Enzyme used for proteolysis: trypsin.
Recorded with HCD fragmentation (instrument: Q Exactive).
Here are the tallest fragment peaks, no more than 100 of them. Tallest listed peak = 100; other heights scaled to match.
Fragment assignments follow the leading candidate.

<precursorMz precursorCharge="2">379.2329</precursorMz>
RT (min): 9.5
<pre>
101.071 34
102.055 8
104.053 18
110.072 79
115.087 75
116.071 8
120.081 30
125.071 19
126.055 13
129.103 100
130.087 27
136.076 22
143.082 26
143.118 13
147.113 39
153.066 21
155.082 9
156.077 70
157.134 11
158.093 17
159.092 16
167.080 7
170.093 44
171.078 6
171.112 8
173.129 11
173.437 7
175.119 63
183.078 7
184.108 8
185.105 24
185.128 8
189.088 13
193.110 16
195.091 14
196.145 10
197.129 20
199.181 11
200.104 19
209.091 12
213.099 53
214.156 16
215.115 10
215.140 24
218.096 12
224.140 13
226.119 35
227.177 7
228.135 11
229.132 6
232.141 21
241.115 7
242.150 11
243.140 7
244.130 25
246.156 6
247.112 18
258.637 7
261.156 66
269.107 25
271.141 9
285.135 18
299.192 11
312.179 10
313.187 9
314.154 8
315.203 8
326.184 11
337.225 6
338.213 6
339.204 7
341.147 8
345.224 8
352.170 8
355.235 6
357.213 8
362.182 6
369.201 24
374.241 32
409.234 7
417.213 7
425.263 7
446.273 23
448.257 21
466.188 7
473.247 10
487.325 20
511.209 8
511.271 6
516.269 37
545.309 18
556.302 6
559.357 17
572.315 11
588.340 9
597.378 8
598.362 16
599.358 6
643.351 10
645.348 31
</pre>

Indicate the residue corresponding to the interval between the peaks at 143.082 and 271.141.
The two peaks differ by 128.059; this matches glutamine (Q), residue mass 128.059.

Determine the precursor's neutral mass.
Neutral mass: 756.451 Da; formula: (m/z − 1.00728) × 2.

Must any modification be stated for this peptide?
Modifications to report: none.

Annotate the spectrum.
147.113 y1 +K, 261.156 y2 +N, 374.241 y3 +L, 487.325 y4 +L, 143.082 b2 +AA, 271.141 b3 +Q, 129.103 y1-H2O, 130.087 y1-NH3, 244.130 y2-NH3, 357.213 y3-NH3, 598.362 y5-NH3, 125.071 b2-H2O, 115.087 a2, 101.071 immonium Q

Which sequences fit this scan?
AAQLLNK (98%)

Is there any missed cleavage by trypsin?
Missed cleavages: none.

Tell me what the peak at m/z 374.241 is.
At m/z 374.241: y3, corresponding to the last 3 residues (LNK), charge 1+.

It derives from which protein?
Phosphoglycerate mutase-like protein (PGM, Q8GY96), residues 65 to 71 (not unique: other genes encoding it, 1).